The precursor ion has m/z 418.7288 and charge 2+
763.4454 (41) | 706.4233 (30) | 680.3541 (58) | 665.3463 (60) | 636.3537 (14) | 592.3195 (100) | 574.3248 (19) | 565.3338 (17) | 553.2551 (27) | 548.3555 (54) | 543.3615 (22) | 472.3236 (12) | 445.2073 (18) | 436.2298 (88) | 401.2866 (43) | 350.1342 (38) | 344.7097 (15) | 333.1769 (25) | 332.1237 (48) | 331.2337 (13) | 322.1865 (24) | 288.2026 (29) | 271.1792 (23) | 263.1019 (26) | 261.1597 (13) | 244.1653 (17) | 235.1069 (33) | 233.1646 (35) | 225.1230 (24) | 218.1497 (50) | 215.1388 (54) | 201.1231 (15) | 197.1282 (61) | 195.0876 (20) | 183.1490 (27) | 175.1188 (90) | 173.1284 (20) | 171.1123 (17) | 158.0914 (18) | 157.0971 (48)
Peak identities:
  680.3541 y6
  218.1497 y2
  157.0971 b2
  565.3338 y5
  201.1231 y2-NH3
  331.2337 y3
Candidate peptides: {"GVDFSIAK": "90%"}
Chemical formula: C38H61N9O12
Theoretical neutral mass: 835.4440 Da
Precursor mass error: -1.1 ppm
Share of listed intensity explained: 14%
Cleavages seen: 4 of 7
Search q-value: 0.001
Organism: Ruegeria pomeroyi
Neutral mass: 835.443 Da
Order not shown by the fragments: G1-V2, F4-S5, A7-K8
Further peaks fit a co-eluting peptide: AGGTFILR [z=2] - y1 175.1188, y2 288.2026, y3 401.2866, y4 548.3555, y6 706.4233, y7 763.4454

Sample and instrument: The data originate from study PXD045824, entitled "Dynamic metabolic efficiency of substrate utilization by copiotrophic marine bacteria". Organisms in this study: Alteromonas macleodii and Ruegeria pomeroyi DSS-3. Sample conditions: strain: DSS-3; material: cells; medium: acetate. Protein cleavage by trypsin. Note that the instrument was Orbitrap Fusion.